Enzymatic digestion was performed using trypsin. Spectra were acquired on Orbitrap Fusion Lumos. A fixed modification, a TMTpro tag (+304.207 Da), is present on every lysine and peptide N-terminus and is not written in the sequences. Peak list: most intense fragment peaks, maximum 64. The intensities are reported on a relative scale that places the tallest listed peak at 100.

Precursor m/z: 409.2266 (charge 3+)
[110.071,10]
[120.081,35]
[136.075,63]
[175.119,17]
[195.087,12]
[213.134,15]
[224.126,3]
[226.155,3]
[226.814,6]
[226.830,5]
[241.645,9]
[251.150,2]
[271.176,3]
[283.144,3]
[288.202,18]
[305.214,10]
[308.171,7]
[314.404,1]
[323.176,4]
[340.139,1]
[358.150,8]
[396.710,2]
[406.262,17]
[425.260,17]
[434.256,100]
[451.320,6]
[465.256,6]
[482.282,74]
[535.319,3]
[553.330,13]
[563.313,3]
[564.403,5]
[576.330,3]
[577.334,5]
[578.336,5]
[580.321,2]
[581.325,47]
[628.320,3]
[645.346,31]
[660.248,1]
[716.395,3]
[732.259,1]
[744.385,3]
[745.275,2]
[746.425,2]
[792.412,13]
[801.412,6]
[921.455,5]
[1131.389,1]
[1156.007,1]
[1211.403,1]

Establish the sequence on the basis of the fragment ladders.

Given a precursor m/z of 409.2266 and a charge of 3+, the neutral mass equals 1224.658 Da.

y-ion series, C-terminus onward, starting at 19.018 (water plus a proton):
y1 175.119: +156.101 = R
y2 288.202: +113.083 = L/I
y3 425.260: +137.058 = H
y4 482.282: +57.022 = G
y5 645.346: +163.064 = Y
y6 792.412: +147.066 = F
Taking the last y ion from MH+ leaves 433.25 = E with the terminal +304.21

The b series is read from the N-terminus and starts from a proton (1.007):
b1 434.256: +433.249 = E with the terminal +304.21
b2 581.325: +147.069 = F
b3 744.385: +163.060 = Y
b4 801.412: +57.027 = G
From the last b ion to the whole peptide (MH+, less water): 406.24 = an unresolved gap

Result: EFYGHLR, 1224.658 Da (calculated). The steps do not tell L from I, so the letters chosen there are not shown by the ladders.

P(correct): 99%
Peak annotations: 434.256 [b1], 482.282 [y4], 136.075 [imm(Y)], 581.325 [b2], 120.081 [imm(F)], 645.346 [y5], 288.202 [y2], 406.262 [a1], 425.260 [y3], 175.119 [y1], 213.134 [y3^2+], 553.330 [a2], 792.412 [y6], 195.087 [internal GH], 110.071 [imm(H)], 305.214 [intact tag], 241.645 [y4^2+], 358.150 [internal YGH], 308.171 [internal GHL], 801.412 [b4], 465.256 [y4-NH3], 323.176 [y5^2+], 744.385 [b3], 716.395 [a3], 563.313 [b2-H2O], 628.320 [y5-NH3], 271.176 [y2-NH3], 396.710 [y6^2+], 251.150 [internal HL]